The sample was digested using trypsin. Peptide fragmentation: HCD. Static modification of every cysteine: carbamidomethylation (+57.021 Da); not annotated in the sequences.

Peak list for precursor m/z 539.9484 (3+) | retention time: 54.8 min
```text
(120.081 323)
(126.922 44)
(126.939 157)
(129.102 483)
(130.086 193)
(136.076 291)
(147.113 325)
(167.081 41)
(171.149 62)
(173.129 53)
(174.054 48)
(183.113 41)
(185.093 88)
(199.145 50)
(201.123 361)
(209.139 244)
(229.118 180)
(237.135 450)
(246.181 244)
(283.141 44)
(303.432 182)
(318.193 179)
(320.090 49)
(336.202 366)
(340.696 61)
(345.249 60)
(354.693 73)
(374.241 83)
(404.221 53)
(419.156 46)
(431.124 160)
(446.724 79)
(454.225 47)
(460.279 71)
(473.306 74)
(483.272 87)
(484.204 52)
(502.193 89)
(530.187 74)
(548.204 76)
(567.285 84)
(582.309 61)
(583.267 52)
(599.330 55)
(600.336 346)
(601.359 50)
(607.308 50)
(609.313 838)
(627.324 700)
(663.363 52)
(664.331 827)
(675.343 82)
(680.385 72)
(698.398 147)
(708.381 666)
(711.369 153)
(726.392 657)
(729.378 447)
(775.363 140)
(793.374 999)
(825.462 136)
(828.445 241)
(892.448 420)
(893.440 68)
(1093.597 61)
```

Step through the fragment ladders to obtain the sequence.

The precursor at m/z 539.9484 with charge 3+ has a neutral mass of 1616.823 Da.

Series: y; read from: C-terminus; start: water plus a proton (19.018):
y1 147.113: +128.095 = K
y2 246.181: +99.068 = V
y3 345.249: +99.068 = V
y4 460.279: +115.030 = D
y5 607.308: +147.029 = M(+15.99)
y6 664.331: +57.023 = G
y7 793.374: +129.043 = E
y8 892.448: +99.074 = V
Difference between MH+ and the last y ion: 725.38 = residues left unassigned

Take a proton (1.007) as the start and read the b series from the N-terminus:
b2 237.135: +236.128 = a gap that may be H + V (this step gives no order)
b3 336.202: +99.067 = V
b4 483.272: +147.070 = F
b6 627.324: +144.052 = a gap that may be G + S (this step gives no order)
b7 726.392: +99.068 = V
b8 825.462: +99.070 = V

Result: (236.128 Da)VF(144.052 Da)VVEGM(+15.99)DVVK, incomplete where a mass is shown.

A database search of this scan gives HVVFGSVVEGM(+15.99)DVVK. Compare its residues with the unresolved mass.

HV weighs 236.127, for the gap of 236.128.
GS weighs 144.053, for the gap of 144.052.
Its calculated mass is 1616.823 Da, and the precursor gives 1616.823.

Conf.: very strong
Assigned peaks:
793.374: y7
609.313: b6-H2O
664.331: y6
627.324: b6
708.381: b7-H2O
726.392: b7
129.102: y1-H2O
237.135: b2
729.378: y7-CH4SO
892.448: y8
336.202: b3
201.123: int(VE-CO)
600.336: y6-CH4SO
147.113: y1
120.081: imm. F
246.181: y2
209.139: a2
828.445: y8-CH4SO
130.086: y1-NH3
229.118: int(VE)
318.193: b3-H2O
698.398: a7
775.363: y7-H2O
825.462: b8
483.272: b4
446.724: y8(2+)
354.693: b7-H2O(2+)
460.279: y4
171.149: int(VV-CO)
345.249: y3
599.330: a6
173.129: y3(2+)
607.308: y5
199.145: int(VV)
320.090: int(GM(+15.99)D)
419.156: int(GM(+15.99)DV)